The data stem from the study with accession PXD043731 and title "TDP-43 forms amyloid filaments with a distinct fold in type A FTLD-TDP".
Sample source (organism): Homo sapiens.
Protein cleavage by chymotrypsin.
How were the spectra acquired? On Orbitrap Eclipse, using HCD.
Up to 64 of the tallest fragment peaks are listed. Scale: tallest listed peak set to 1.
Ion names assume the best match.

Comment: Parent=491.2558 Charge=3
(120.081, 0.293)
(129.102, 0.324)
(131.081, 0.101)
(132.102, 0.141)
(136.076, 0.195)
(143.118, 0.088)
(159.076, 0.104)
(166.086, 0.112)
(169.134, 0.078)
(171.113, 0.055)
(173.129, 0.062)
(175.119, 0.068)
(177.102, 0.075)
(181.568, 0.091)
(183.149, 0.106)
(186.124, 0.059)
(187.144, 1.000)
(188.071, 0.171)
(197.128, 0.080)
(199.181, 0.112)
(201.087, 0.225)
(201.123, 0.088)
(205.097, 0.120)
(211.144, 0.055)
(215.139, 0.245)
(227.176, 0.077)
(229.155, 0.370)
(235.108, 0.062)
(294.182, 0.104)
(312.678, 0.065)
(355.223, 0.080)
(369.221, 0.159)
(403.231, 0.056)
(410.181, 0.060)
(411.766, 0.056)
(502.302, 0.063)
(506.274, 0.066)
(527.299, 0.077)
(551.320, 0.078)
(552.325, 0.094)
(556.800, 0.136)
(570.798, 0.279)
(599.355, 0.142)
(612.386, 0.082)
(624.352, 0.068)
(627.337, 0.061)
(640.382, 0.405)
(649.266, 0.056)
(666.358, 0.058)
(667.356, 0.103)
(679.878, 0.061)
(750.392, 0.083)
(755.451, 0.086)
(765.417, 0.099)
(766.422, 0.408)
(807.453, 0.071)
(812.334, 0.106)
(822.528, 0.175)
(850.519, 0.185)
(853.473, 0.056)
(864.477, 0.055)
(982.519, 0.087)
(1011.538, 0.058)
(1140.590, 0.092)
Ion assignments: 159.076 b2, 410.181 b5, 807.453 b9, 864.477 b10, 1011.538 b11, 506.274 b11++, 1140.590 b12, 570.798 b12++, 627.337 b13++, 201.087 y2-H2O, 131.081 a2, 120.081 imm. F
Proposed sequence: SAGGHKVGLGFELEA (prob. 0.99)
Precursor mass error: -0.8 ppm; Order taken from the database: S1-A2, G3-H5, K6-L9, E14-A15